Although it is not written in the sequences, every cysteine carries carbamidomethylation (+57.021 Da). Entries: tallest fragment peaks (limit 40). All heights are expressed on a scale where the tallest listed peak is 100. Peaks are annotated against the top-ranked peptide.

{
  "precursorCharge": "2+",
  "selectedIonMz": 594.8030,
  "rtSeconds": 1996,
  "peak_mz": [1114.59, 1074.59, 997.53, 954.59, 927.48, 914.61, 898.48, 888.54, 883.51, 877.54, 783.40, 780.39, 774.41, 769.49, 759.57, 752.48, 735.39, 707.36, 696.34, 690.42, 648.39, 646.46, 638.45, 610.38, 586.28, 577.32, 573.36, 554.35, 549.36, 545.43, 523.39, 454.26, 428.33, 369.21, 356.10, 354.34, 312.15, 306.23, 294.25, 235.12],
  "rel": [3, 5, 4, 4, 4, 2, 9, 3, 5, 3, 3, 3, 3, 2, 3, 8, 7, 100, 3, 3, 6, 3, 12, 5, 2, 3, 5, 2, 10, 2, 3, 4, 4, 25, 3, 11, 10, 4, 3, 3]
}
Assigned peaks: b(3)-H2O 294.25 | b(3) 312.15 | y(6)++ 354.34 | b(4) 369.21 | a(5) 454.26 | y(4) 523.39 | y(5) 610.38 | a(7) 638.45 | b(7)-H2O 648.39 | y(6)-NH3 690.42 | y(6) 707.36 | y(8) 877.54 | b(10)-NH3 997.53
Proposed sequence: [Gln->pyro-Glu]-QSLGLPSANYR
Reliability: high
Alternatives: none in contention
Modified residues: cyclisation to pyroglutamate on the N-terminus; Chemical formula: C52H81N15O17; Theoretical neutral mass: 1187.5935 Da; Mass error: -1.7 ppm; Share of listed intensity explained: 63%; Bonds covered: 5 of 10; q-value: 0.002; Observed mass: 1187.591 Da

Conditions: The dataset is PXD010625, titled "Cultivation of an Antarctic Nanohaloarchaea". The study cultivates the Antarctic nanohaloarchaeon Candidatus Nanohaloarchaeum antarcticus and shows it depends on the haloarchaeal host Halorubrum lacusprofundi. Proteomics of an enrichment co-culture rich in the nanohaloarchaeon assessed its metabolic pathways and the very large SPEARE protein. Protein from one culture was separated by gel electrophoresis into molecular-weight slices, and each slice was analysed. Sample details: run type: fraction series; organism: Candidatus Nanohaloarchaeum antarcticus with Halorubrum lacusprofundi (enrichment co-culture); material: cells (whole cell protein extract); extract: SDS-PAGE gel slice, in-gel trypsin digest; fraction: gel slice 95-175 kDa. The sample was digested using trypsin. The instrument used was Orbitrap Fusion Lumos. MS2 resolution: low (0.5 m/z tolerance).